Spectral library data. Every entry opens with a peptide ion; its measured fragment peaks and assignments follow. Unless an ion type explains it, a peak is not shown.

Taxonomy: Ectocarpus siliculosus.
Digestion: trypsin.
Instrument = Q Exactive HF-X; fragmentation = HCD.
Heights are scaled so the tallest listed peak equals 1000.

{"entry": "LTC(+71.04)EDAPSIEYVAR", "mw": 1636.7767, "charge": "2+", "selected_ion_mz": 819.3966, "mzs": [136.076, 175.119, 187.144, 215.139, 246.157, 248.107, 276.102, 304.096, 345.225, 371.175, 389.186, 405.141, 419.124, 467.752, 490.160, 508.288, 520.170, 633.253, 637.331, 676.296, 704.286, 750.411, 837.445, 934.500, 1005.539, 1120.564, 1249.607, 1423.654], "intensities": [69, 106, 96, 87, 77, 48, 142, 123, 34, 124, 37, 29, 252, 37, 85, 92, 53, 33, 92, 27, 29, 26, 70, 1000, 303, 315, 198, 109], "label": ["immonium Y", "y_1", "a_2", "b_2", "y_2", "internal-TC(+71.04)-CO", "internal-TC(+71.04)", "internal-C(+71.04)E", "y_3", "b_3-H2O", "b_3", "internal-TC(+71.04)E", "internal-C(+71.04)ED", "y_8++", "internal-C(+71.04)EDA", "y_4", "internal-TC(+71.04)ED", "b_5", "y_5", "a_6", "b_6", "y_6", "y_7", "y_8", "y_9", "y_10", "y_11", "y_12"]}
Reliability: good

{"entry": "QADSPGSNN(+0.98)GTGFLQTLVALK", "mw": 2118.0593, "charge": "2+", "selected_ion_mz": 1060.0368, "mzs": [147.113, 155.081, 172.107, 200.103, 242.114, 260.197, 315.130, 331.233, 356.156, 357.142, 384.150, 385.137, 402.165, 430.301, 471.182, 539.208, 543.385, 644.430, 757.309, 772.490, 850.449, 859.462, 885.574, 894.465, 1051.034, 1089.658, 1190.713, 1247.738, 1362.749, 1476.814, 1620.839, 1717.915], "intensities": [222, 122, 98, 123, 105, 230, 152, 629, 168, 145, 218, 169, 163, 258, 298, 90, 146, 232, 119, 161, 177, 1000, 172, 98, 311, 217, 132, 529, 372, 250, 145, 300], "label": ["y_1", "internal-PG", "a_2", "b_2", "internal-SPG", "y_2", "b_3", "y_3", "internal-PGSN", "internal-DSPG", "b_4-H2O", "b_4-NH3", "b_4", "y_4", "internal-PGSNN(+0.98)", "b_6-NH3", "y_5", "y_6", "b_8", "y_7", "y_17-H2O++", "y_17++", "y_8", "y_18-NH3++", "parent-H2O++", "y_10", "y_11", "y_12", "y_13", "y_14", "y_16", "y_17"]}
Reliability: firm